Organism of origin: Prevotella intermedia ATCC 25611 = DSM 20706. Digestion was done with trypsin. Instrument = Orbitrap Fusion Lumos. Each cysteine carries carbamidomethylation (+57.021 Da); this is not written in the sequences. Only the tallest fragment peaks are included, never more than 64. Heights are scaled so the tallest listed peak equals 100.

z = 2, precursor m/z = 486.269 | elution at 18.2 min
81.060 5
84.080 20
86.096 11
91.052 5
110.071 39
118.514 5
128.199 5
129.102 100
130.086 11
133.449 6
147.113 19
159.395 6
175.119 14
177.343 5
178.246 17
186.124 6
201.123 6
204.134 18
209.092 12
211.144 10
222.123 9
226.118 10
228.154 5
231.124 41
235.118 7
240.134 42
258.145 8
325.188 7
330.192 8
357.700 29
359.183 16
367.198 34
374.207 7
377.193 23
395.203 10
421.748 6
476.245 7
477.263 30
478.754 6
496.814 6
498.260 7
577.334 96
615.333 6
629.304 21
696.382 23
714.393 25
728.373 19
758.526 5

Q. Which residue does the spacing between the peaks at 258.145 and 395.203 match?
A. The separation is 137.058, consistent with histidine (H) at residue mass 137.059.

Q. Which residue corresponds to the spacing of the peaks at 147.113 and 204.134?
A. It works out to 57.021, which fits glycine (G) (residue mass 57.021).

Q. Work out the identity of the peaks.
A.
m/z 129.102: y1-18
m/z 577.334: y5
m/z 240.134: b2-18
m/z 110.071: H immonium
m/z 367.198: y3
m/z 477.263: parent-18^2+
m/z 357.700: y6^2+
m/z 714.393: y6
m/z 377.193: b3-18
m/z 84.080: K-17 immonium
m/z 147.113: y1
m/z 204.134: y2
m/z 130.086: y1-17
m/z 86.096: L/I immonium
m/z 211.144: int. PI
m/z 395.203: b3
m/z 258.145: b2
m/z 374.207: int. PIY
m/z 235.118: int. HP
m/z 186.124: y2-18
m/z 421.748: y7^2+

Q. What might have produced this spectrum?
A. EKHPIYGK, confident

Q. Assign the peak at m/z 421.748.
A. The ion y7^2+ accounts for m/z 421.748: the last 7 residues (KHPIYGK), charge 2+.